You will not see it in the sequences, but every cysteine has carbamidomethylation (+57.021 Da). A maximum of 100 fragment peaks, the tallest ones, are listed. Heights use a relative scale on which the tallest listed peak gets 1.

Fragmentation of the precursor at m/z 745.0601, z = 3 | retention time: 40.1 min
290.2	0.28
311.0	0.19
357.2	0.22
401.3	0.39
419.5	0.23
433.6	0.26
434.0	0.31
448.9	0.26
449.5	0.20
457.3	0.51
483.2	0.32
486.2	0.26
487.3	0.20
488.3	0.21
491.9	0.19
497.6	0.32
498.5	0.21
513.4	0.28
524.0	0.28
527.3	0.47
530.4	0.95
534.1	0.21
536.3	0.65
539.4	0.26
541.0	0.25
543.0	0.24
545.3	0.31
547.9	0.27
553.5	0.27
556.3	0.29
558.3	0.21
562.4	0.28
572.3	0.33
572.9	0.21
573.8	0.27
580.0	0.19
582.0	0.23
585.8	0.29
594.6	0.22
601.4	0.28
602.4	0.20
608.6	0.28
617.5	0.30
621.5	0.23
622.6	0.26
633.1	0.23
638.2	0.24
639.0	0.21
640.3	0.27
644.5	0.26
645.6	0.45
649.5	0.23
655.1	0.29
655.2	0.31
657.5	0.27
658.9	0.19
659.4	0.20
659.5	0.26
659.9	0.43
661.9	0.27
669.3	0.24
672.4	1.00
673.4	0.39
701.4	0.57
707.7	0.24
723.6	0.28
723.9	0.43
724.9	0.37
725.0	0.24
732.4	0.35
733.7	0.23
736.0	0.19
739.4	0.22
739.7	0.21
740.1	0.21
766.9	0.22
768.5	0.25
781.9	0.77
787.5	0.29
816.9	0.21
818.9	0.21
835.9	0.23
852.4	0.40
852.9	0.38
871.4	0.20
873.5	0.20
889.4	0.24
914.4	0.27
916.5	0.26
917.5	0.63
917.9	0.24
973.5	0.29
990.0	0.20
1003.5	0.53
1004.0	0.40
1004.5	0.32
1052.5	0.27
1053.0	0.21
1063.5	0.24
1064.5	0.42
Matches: {"KVTQDELKEVFEDAAEIRL": 0.99}
Mods: none
Precursor mass error: -2.4 ppm
Cleavages seen: 14 of 18
Source protein: Nucleolin (NCL, P19338)
Observed mass: 2232.158 Da
Order not fixed by the main ion series: T3-Q4, L7-E9, R18-L19
Matched peaks: y3 (401.3), y4 (530.4), y5 (601.4), y6 (672.4), y7 (787.5), y8 (916.5), y9 (1063.5), y10++ (582.0), y13++ (766.9), y17++ (1003.5), y18++ (1053.0), b4 (457.3), b5 (572.3), b6 (701.4), b9++ (536.3), b10++ (585.8), b11++ (659.5), b12++ (723.9), b12+++ (483.2), b14++ (816.9), b15++ (852.4), b17++ (973.5), y6 isotope (673.4)

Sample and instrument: Organism: Homo sapiens. Proteogenomic atlas of the healthy human neural retina, combining long-read RNA sequencing, whole-genome sequencing and shotgun proteomics to find novel transcript and protein isoforms. Neural retina from three donors without visual impairment was digested with several proteases to maximise coverage and searched against a custom database of predicted novel open reading frames. Retina homogenised, reduced/alkylated, in-solution digestion with trypsin, chymotrypsin or LysC+AspN; Evosep One C18 (30 samples/day), timsTOF Pro 2, positive mode dda-PASEF. Conditions of this sample: material: neural retina; clinical group: healthy (no visual impairment). The proteins were cleaved with chymotrypsin. Source instrument: timsTOF Pro 2. MS2 resolution: low (0.5 m/z tolerance).